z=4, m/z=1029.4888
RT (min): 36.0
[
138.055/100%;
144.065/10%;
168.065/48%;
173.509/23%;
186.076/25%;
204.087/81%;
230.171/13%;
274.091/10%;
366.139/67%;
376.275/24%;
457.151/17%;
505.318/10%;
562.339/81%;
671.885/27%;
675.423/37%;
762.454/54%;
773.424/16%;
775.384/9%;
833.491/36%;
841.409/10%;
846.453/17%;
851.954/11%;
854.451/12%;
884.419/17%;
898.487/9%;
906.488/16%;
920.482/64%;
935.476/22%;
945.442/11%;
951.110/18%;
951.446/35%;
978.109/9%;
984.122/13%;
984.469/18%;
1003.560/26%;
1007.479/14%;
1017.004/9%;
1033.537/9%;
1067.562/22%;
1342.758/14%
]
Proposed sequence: [TMT6plex]-SSQGGSLPSEEK[TMT6plex]GHPQEESEES[Phospho]NVSM[Oxidation]ASLGEK[TMT6plex]
Chance of being right: 0.45
Next best: [TMT6plex]-SSQGGSLPSEEK[TMT6plex]GHPQEES[Phospho]EESNVSM[Oxidation]ASLGEK[TMT6plex] - 0.45; other - 0.10
Organism: Homo sapiens
Annotated peaks (top candidate): tag ion (230.17), y1 (376.28), y2 (505.32), y3 (562.34), y4 (675.42), y5 (762.45), y6 (833.49), b7 (846.45), b13(2+) (851.95), b14(2+) (920.48), y8-CH4SO (1003.56), y8 (1067.56)

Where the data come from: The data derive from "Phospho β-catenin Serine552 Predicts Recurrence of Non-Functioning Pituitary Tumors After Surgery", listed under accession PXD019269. organism=Homo sapiens. Recorded for this sample: material: pituitary tumour tissue; clinical group: non-functioning pituitary tumour; extract: TiO2 phosphopeptide enrichment; tmt channels: non-invasive/non-recurrent (126), invasive (127, 129), recurrent (130); fraction: bRPLC fraction 9. enzyme=trypsin. For these measurements the instrument was LTQ Orbitrap and fragmentation was done by HCD.